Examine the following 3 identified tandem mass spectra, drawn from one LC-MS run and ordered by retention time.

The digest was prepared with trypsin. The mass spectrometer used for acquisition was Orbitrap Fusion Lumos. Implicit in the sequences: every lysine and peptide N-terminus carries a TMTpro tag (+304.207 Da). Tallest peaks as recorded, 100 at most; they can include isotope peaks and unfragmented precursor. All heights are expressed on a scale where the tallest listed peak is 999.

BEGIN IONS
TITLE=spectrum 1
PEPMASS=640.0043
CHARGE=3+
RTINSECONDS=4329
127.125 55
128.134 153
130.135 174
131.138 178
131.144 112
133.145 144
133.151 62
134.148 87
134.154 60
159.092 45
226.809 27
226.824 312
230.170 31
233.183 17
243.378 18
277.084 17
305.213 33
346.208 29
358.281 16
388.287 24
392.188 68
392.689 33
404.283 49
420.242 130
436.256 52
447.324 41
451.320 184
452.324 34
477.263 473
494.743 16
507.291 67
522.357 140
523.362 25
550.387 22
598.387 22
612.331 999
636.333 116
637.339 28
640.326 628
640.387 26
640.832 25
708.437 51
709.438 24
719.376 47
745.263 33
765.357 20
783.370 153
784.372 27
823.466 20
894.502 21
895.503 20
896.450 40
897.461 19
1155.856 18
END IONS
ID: MAEM(ox)IQADWAK (firm)
Matched intensity: 42%; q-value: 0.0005
Labelled peaks:
reporter ion	127.125
reporter ion	128.134
reporter ion	130.135
reporter ion	131.138
reporter ion	131.144
reporter ion	133.145
reporter ion	133.151
reporter ion	134.148
reporter ion	134.154
immonium W	159.092
tag ion	305.213
y(3)-NH3++	346.208
b(1)	436.256
y(1)	451.320
y(1) iso1	452.324
b(2)	507.291
y(2)	522.357
y(2) iso1	523.362
b(3)	636.333
b(3) iso1	637.339
y(3)	708.437
y(3) iso1	709.438
b(4)-CH4SO	719.376
b(4)-H2O	765.357
b(4)	783.370
b(4) iso1	784.372
y(4)	823.466
y(5)	894.502
y(5) iso1	895.503
b(5)	896.450
b(5) iso1	897.461

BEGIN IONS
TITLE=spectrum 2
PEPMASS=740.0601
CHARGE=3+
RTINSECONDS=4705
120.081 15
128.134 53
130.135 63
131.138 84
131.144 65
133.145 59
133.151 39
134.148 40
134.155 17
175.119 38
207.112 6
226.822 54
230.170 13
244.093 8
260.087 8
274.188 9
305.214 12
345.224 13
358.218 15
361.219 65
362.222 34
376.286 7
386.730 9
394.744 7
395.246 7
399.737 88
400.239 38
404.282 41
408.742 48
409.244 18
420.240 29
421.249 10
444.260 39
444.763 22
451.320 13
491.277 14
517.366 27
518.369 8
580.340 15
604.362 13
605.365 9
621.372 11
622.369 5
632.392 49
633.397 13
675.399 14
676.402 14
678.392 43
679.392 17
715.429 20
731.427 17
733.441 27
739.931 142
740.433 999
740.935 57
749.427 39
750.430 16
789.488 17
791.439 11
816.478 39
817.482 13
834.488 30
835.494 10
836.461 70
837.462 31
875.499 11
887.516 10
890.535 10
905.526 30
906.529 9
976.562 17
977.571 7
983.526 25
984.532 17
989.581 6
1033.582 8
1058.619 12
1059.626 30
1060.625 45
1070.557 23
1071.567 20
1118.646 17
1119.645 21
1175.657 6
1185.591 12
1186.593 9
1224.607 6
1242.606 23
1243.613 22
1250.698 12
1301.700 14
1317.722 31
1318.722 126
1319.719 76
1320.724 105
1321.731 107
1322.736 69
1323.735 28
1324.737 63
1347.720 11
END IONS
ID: VIDTTAAGDSFSAGYLAVR (firm)
Matched intensity: 32%; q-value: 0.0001
Labelled peaks:
immonium F	120.081
reporter ion	128.134
reporter ion	130.135
reporter ion	131.138
reporter ion	131.144
reporter ion	133.145
reporter ion	133.151
reporter ion	134.148
reporter ion	134.155
y(1)	175.119
internal AGD	244.093
internal GDS	260.087
y(2)	274.188
tag ion	305.214
y(3)	345.224
a(1)	376.286
b(1)	404.282
b(2)	517.366
b(2) iso1	518.369
y(5)	621.372
b(3)	632.392
b(3) iso1	633.397
y(6)	678.392
y(6) iso1	679.392
b(4)-H2O	715.429
b(4)	733.441
y(7)	749.427
y(7) iso1	750.430
b(5)-H2O	816.478
b(5)-H2O iso1	817.482
b(5)	834.488
b(5) iso1	835.494
y(8)	836.461
y(8) iso1	837.462
b(6)-H2O	887.516
b(6)	905.526
b(6) iso1	906.529
b(7)	976.562
b(7) iso1	977.571
y(9)	983.526
y(9) iso1	984.532
b(8)	1033.582
y(10)	1070.557
y(10) iso1	1071.567
y(11)	1185.591
y(11) iso1	1186.593
y(12)-H2O	1224.607
y(12)	1242.606
y(12) iso1	1243.613
Looks chimeric with: DALALTLDSVR (2+, m/z 739.43): y(3) 361.219, b(2) 491.277, b(3) 604.362, b(4) 675.399, y(10) 1058.619

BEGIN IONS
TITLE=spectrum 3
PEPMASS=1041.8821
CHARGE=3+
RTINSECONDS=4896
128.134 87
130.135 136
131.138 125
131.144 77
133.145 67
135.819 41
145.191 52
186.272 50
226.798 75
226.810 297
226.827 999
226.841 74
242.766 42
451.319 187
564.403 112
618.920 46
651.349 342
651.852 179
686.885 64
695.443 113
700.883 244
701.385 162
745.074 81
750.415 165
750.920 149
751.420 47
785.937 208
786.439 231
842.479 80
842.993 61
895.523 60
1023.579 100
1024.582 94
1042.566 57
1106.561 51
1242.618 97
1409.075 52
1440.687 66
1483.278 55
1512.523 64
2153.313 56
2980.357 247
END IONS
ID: RWDLSPQNVVAIGDSGNDAEMLK (good)
Matched intensity: 51%; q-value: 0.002
Labelled peaks:
reporter ion	128.134
reporter ion	130.135
reporter ion	131.138
reporter ion	131.144
reporter ion	133.145
y(1)	451.319
y(2)	564.403
b(8)++	651.349
b(8)++ iso1	651.852
y(3)	695.443
b(9)++	700.883
b(9)++ iso1	701.385
b(10)++	750.415
b(10)++ iso1	750.920
b(10)++ iso2	751.420
b(11)++	785.937
b(11)++ iso1	786.439
b(12)++	842.479
y(5)	895.523
y(11)	1440.687